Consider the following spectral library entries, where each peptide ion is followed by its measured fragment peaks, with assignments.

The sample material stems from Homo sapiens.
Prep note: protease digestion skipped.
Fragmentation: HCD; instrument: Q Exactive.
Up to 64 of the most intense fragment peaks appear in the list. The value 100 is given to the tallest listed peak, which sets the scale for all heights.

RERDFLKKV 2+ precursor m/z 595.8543
84.045 17 immonium E-H2O
84.081 39 immonium K-NH3
86.097 58 immonium L/I
97.069 15
101.072 11
102.056 12 immonium E
104.071 61
110.072 25
120.081 30 immonium F
122.082 24
129.102 81
132.102 27
136.076 16
148.962 13
157.109 7
159.077 12
166.054 6
173.092 11
187.072 12
189.088 19
201.087 16
201.124 7
215.140 14
217.081 30
219.135 16
243.135 17
246.181 24 y2+
286.151 23 b2+
385.221 13
456.254 12
464.751 16 b7-NH3++
465.251 17 b7-NH3++ isotope
473.270 25 b7++
477.753 7
482.275 6
497.769 26
501.242 6
513.282 13
520.764 6
528.810 13
529.285 6 a4+
529.778 18
537.315 100 b8++
538.776 23
545.288 16
546.319 68
555.218 17
557.278 38 b4+
563.319 64
574.840 7
577.305 14
577.811 18
579.297 14
586.314 60
586.819 96
587.345 84 precursor-NH3++
634.429 39 y5+
843.393 11
845.453 20
928.496 7 b7-NH3+
956.484 7
1000.472 7
1001.473 14
1087.575 31
Chance of being right: 0.90

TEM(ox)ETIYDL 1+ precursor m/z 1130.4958
84.082 9
86.097 22 immonium L/I
120.048 8
120.081 13
122.082 9
129.103 11
131.071 16
136.076 13 immonium Y
147.102 58
149.081 12
203.127 11
215.139 11
229.119 13 y2-H2O+
231.097 10 b2+
243.134 10
258.146 8
259.075 11
277.085 57
326.171 14
357.212 12
360.122 47
378.132 59 b3+
388.120 9 int(EM(ox)E-H2O)
406.128 12 int(EM(ox)E)
409.209 11
410.191 13 y3+
427.221 9
463.224 12
471.151 12
473.207 21
489.166 21 b4-H2O+
491.220 15 int(M(ox)ETI)
493.275 21
498.222 9
507.175 41 b4+
516.229 17
527.181 11
544.226 10 b5-CH4SO+
572.205 22
573.189 13
574.258 16
590.212 100 b5-H2O+
601.321 11
608.223 64 b5+
611.305 17
615.299 12
629.313 25
639.291 16
657.308 12 b6-CH4SO+
658.273 12
675.303 14
685.285 31
687.335 9
693.315 13 a6+
703.296 94 b6-H2O+
721.307 28 b6+
728.383 16
799.363 12
857.423 12
866.362 15 b7-H2O+
974.510 13
1063.547 26
1066.492 12 precursor-CH4SO+
1112.570 11
Chance of being right: 0.99

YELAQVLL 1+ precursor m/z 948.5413
73.065 65
75.045 33
86.097 25 immonium L/I
101.071 14 immonium Q
113.060 18
129.091 9
131.070 41
136.076 25 immonium Y
147.101 100
149.081 30
185.129 10
200.103 31
200.139 10
203.127 18
205.107 8
213.160 9
221.138 9
228.134 24
245.185 9 y2+
293.113 70 b2+
299.171 40 int(AQV)
313.187 51 int(LAQ)
324.192 8
341.218 14 int(QVL)
367.234 10
384.260 10
392.181 17
406.197 85 b3+
412.255 36 int(LAQV)
424.219 10
442.229 15 int(ELAQ)
449.239 8 a4+
454.302 14 y4-H2O+
460.245 8
472.313 11 y4+
477.232 43 b4+
492.208 9
494.261 16
503.213 19
505.267 24
519.281 8
523.287 12
525.339 12
531.282 12
541.298 20
560.271 8
576.303 18
577.299 14 a5+
587.284 7 b5-H2O+
588.264 12 b5-NH3+
591.275 15
605.292 56 b5+
616.297 19
618.349 11
633.324 7
659.339 26
676.366 22 a6+
686.347 10 b6-H2O+
687.335 17 b6-NH3+
689.388 9
704.361 72 b6+
718.374 8
772.422 8
817.444 14 b7+
Chance of being right: 0.99

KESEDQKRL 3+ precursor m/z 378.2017
84.045 21 immonium E-H2O
84.081 100 immonium K-NH3
86.097 71 immonium L/I
88.040 5 immonium D
101.072 6 immonium Q
102.055 19 immonium E
110.072 59
129.102 28
132.102 18 y1+
136.076 80
141.066 14
159.077 18
166.053 11
173.092 5 b3++
187.072 10
207.626 7
240.134 5 b2-H2O+
241.118 5 b2-NH3+
249.161 6
263.677 44
264.168 70 y4-NH3++
265.117 11
267.108 5
269.161 9
272.682 18 y4++
275.125 7
288.203 8 y2+
322.650 5
334.833 10
337.175 5
339.546 6
340.161 5
340.509 5
351.177 12
366.854 8
372.529 46 precursor-NH3+++
374.215 6
410.195 6
414.246 9
416.298 13 y3+
418.713 15
419.707 10
427.232 6
437.207 5
438.234 21 y7++
438.724 12
443.253 6
459.283 5
473.279 8
475.252 26
475.731 5
484.740 7
493.749 27 y8-H2O++
501.751 5
502.754 24 y8++
510.259 7
527.329 7 y4-NH3+
544.358 6 y4+
564.289 8
572.220 17 b5-NH3+
589.246 19 b5+
659.381 5 y5+
673.343 6
701.349 6
Chance of being right: 0.90

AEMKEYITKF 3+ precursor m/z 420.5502
97.065 8
100.076 5
102.055 24 immonium E
104.053 7 immonium M
104.071 35
110.072 5
120.081 34 immonium F
122.081 64
123.079 4
123.117 18
125.096 7
127.076 8
129.102 100
132.102 15
136.076 16 immonium Y
139.112 4
143.094 16
143.107 5
155.081 14
156.102 6
156.138 5
166.086 12 y1+
167.081 8
171.126 4
173.092 42 a2+
183.149 11
184.133 8
185.092 4
201.087 21 b2+
201.125 4
202.107 19
209.117 8
212.139 5
215.139 7
229.118 5
230.150 22
240.134 10
243.148 16
246.145 5 y4-NH3++
247.144 6
258.144 6
260.143 6
271.153 6
281.176 5
284.185 11
294.181 12 y2+
320.693 7
384.736 6
389.186 5 int(EMK)
395.229 15 y3+
402.254 4
403.197 21
464.757 5 y7++
485.287 7
508.302 7
530.280 10 y8++
541.337 5
585.796 7 y9-H2O++
600.388 5
671.379 6 y5+
685.391 5
729.416 8
752.325 5 b6+
800.416 8 y6+
Chance of being right: 0.99